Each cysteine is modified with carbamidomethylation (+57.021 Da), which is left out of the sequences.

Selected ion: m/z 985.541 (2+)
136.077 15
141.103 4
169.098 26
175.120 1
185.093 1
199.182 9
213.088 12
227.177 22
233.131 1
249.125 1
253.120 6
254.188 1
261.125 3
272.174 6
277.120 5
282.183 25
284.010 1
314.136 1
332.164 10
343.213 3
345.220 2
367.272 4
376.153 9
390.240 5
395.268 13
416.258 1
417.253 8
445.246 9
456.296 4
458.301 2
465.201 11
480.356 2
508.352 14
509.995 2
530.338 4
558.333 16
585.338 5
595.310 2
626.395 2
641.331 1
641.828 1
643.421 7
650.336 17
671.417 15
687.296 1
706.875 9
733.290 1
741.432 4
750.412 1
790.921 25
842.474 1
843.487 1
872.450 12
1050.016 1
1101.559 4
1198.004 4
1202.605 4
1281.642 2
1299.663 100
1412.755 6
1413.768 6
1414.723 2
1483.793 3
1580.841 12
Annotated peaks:
1299.663: y13
169.098: int(PA)
790.921: y16(2+)
282.183: int(PAL)
227.177: b2
650.336: y13(2+)
558.333: b5
136.077: imm Y
671.417: b6
1580.841: y16
872.450: y17(2+)
332.164: int(YPA)
199.182: a2
445.246: int(LYPA)
706.875: y14(2+)
643.421: a6
1413.768: y14 isotope
272.174: y2
1412.755: y14
390.240: b3
585.338: y5
1202.605: y12
141.103: int(PA-CO)
456.296: y4
1101.559: y11
741.432: y7
530.338: a5
343.213: y3
261.125: int(YP)
1483.793: y15
1281.642: y13-H2O
595.310: int(PALPTD)
641.828: y13-NH3(2+)
175.120: y1
233.131: int(YP-CO)
314.136: int(PTD)
842.474: y8
641.331: y13-H2O(2+)
Possible identities: {"ILYPALPTDGSTGVELAPR": "very strong"}
Elemental formula: C89H144N22O28 | Monoisotopic mass: 1969.0520 Da | Matched intensity: 79% | Bonds covered: 14 of 18 | Measured neutral mass: 1969.067 Da | Residues whose order the peaks leave open: D9-S11, G13-V14

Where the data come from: The sample under study is from Homo sapiens. Tandem mass spectra were obtained by HCD.